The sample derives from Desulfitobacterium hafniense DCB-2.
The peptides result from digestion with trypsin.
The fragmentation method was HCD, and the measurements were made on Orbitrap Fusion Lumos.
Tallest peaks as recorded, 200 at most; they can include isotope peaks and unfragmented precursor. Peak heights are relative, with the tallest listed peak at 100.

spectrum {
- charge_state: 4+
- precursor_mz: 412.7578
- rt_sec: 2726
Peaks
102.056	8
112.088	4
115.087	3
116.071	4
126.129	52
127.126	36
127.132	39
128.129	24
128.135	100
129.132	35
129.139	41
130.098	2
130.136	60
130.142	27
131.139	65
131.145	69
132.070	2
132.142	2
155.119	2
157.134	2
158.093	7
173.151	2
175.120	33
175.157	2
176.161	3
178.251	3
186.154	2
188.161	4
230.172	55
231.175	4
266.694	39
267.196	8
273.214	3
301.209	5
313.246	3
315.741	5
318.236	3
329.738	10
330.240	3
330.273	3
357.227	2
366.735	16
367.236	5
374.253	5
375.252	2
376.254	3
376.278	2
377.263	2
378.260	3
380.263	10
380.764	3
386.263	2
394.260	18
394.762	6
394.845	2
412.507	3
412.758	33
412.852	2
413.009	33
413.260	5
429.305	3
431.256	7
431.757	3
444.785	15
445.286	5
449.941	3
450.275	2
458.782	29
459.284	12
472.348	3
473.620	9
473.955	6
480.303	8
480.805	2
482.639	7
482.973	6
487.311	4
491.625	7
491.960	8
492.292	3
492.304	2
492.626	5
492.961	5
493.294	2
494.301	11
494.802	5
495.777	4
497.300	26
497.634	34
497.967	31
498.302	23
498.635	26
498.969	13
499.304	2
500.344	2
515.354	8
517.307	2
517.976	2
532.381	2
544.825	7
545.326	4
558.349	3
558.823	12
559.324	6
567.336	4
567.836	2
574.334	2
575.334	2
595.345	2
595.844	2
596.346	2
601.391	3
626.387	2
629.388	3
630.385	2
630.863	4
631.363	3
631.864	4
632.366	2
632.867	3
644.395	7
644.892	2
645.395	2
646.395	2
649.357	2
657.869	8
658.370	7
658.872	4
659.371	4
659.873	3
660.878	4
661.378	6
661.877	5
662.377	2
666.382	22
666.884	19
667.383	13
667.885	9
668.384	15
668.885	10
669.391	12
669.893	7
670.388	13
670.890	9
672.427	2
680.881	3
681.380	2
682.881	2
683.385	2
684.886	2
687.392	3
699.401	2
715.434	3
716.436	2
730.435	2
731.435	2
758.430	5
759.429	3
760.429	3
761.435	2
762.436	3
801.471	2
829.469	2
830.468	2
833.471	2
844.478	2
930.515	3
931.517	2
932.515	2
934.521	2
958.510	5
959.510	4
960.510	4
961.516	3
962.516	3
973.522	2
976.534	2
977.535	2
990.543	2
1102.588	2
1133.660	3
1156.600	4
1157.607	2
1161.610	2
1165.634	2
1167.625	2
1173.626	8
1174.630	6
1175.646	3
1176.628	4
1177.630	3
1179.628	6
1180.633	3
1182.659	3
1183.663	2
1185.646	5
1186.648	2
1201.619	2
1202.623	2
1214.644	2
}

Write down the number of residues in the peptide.
8 residues.

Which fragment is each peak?
175.12 -> y1 +R, 532.38 -> y2 +K[TMT6plex], 266.69 -> y2^2, 366.74 -> y4^2 +AE, 431.26 -> y5^2 +E, 990.54 -> y6 +E, 495.78 -> y6^2, 449.94 -> y7^3 +K[TMT6plex], 301.21 -> b1 +[TMT6plex]-A, 329.74 -> b2^2 +K[TMT6plex], 394.26 -> b3^2 +E, 458.78 -> b4^2 +E, 494.30 -> b5^2 +A, 558.82 -> b6^2 +E, 158.09 -> y1-NH3, 515.35 -> y2-NH3, 644.40 -> y3-NH3, 715.43 -> y4-NH3, 844.48 -> y5-NH3, 973.52 -> y6-NH3, 273.21 -> a1, 412.76 -> p^4, 558.35 -> int(AEK[TMT6plex]), 687.39 -> int(K[TMT6plex]EEA), 102.06 -> E immonium, 112.09 -> R-NH3 immonium, 230.17 -> intact tag, 126.13 -> tag reporter, 127.13 -> tag reporter, 127.13 -> tag reporter, 128.13 -> tag reporter, 128.14 -> tag reporter, 129.13 -> tag reporter, 129.14 -> tag reporter, 130.14 -> tag reporter, 130.14 -> tag reporter, 131.14 -> tag reporter, 131.15 -> tag reporter, 132.14 -> tag reporter isotope, 231.18 -> intact tag isotope, 267.20 -> y2^2 isotope, 330.24 -> b2^2 isotope, 367.24 -> y4^2 isotope, 394.76 -> b3^2 isotope, 413.01 -> p^4 isotope, 413.26 -> p^4 2nd isotope, 431.76 -> y5^2 isotope, 450.28 -> y7^3 isotope, 459.28 -> b4^2 isotope, 494.80 -> b5^2 isotope, 559.32 -> b6^2 isotope, 645.40 -> y3-NH3 isotope, 646.40 -> y3-NH3 2nd isotope, 716.44 -> y4-NH3 isotope

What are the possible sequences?
[TMT6plex]-AK[TMT6plex]EEAEK[TMT6plex]R
Probability: 99%
Could also be: none in contention